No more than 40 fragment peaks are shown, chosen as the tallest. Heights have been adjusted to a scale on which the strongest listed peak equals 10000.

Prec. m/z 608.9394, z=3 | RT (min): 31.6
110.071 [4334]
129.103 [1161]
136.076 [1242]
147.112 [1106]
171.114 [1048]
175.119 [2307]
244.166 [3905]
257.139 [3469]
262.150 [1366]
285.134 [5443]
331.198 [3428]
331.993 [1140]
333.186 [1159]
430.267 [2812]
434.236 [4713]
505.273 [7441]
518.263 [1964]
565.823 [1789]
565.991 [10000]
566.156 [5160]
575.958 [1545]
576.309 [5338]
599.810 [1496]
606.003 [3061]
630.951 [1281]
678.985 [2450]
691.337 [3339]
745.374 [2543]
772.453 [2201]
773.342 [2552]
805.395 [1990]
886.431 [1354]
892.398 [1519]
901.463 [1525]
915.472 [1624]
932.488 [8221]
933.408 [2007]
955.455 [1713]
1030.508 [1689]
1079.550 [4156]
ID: TPTAFGNEDSNDAATASR
Chance of being right: 99%
Modified residues: none
Chemical formula: C73H113N23O32
Precursor mass error: +2.3 ppm
Protein match: Cysteine repeat modular protein B (TGRH88_015880, A0A7J6KC99)
Precursor neutral mass: 1823.796 Da
Assignments:
a2: 171.114
y1: 175.119
y2: 262.150
y3: 333.186
y4: 434.236
y5: 505.273
b5: 518.263
y6: 576.309
y7: 691.337
y8: 805.395
y9: 892.398
b9: 933.408

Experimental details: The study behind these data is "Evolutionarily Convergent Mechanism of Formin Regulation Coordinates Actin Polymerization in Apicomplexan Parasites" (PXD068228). The origin of the sample is Toxoplasma gondii ME49. The sample: strain: ME49; extract: in-gel tryptic digest. For digestion, trypsin was used. The spectra were recorded on Orbitrap Eclipse.